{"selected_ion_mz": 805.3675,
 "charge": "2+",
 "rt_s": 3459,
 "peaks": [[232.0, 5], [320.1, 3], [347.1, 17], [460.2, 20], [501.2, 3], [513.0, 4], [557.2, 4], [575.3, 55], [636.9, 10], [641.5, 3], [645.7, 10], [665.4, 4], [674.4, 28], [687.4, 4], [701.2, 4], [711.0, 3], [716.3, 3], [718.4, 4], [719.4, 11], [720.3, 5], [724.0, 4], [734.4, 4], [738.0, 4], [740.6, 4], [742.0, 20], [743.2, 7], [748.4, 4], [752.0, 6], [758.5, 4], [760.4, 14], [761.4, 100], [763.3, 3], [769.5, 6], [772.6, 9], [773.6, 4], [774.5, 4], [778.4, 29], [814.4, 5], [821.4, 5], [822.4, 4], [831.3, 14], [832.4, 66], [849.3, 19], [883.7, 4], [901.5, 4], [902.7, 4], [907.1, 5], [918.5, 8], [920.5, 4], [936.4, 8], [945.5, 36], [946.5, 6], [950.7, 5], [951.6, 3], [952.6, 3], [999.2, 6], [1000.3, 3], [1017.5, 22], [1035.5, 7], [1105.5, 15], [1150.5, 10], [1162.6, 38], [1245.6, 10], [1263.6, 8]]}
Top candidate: DGFQGC[Carbamidomethyl]LASVDLN[Deamidated]GR
Chance of being right: 98%
Other possibilities: none close
Mods: carbamidomethylation on C6 and deamidation on N13 | Theoretical neutral mass: 1608.7202 Da | Mass error: +0.1 ppm | Matched intensity: 78% | Observed mass: 1608.720 Da | Stretches of unproven order: D1-G2, G14-R15
Fragment ions: 232.0 y2 | 347.1 y3 | 460.2 y4 | 575.3 y5 | 674.4 y6 | 761.4 y7 | 832.4 y8 | 945.5 y9 | 1105.5 y10 | 1162.6 y11 | 645.7 y12²⁺ | 719.4 y13²⁺ | 320.1 b3 | 665.4 b6 | 778.4 b7 | 849.3 b8 | 936.4 b9 | 1035.5 b10 | 1150.5 b11 | 1263.6 b12 | 557.2 y5-H2O | 814.4 y8-H2O | 636.9 y12-H2O²⁺ | 760.4 b7-H2O | 831.3 b8-H2O | 918.5 b9-H2O | 1017.5 b10-H2O | 1245.6 b12-H2O | 821.4 a8 | 946.5 y9 isotope

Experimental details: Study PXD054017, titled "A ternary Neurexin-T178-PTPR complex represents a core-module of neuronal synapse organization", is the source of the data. The study's record names Mus musculus and Rattus norvegicus. Conditions of this sample: material: brain membrane fraction; treatment: affinity purification with anti-NXPH3; method: Orbitrap Elite, CID top10. Digested with trypsin. Fragmentation = CID. The fragment scans are low resolution (about ±0.5 m/z).